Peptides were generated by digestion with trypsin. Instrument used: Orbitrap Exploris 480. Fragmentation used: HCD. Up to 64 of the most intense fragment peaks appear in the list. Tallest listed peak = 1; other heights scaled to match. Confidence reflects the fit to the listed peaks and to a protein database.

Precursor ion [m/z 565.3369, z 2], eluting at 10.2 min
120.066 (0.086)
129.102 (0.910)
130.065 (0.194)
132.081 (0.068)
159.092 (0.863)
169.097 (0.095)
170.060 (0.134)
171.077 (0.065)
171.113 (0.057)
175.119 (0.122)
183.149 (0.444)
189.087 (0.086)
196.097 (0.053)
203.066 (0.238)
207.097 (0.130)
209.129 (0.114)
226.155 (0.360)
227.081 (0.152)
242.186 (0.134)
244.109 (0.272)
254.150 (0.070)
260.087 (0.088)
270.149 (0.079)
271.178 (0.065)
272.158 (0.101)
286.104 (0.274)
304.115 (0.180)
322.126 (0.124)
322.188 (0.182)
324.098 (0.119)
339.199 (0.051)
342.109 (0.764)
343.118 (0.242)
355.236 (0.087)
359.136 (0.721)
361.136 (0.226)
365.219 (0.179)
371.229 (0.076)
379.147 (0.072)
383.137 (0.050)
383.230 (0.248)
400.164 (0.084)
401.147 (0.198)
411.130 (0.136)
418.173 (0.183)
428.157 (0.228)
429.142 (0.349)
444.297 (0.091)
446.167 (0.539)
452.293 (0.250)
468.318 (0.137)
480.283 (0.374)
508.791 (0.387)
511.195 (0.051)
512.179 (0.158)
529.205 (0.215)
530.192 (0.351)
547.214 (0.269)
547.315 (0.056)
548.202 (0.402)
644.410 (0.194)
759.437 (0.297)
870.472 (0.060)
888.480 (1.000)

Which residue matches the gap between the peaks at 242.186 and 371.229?
The residue matching the gap of 129.043 is glutamate (E), residue mass 129.043.

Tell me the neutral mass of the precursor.
1128.659 Da = 2 × (m/z − 1.00728).

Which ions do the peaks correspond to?
y1 = 175.119; b2 = 242.186; b3 = 371.229; y4 = 444.297; y9++ = 508.791; y6 = 644.410; y7 = 759.437; y8-H2O = 870.472; y8 = 888.480

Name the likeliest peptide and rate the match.
#1 LKEDSIVVAR (confidence 90%)

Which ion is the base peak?
That's y8 at m/z 888.480, in other words the last 8 residues (EDSIVVAR), charge 1+.

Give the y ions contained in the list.
y1, y4, y6, y7, y8 and y9.

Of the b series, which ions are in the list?
b2 and b3.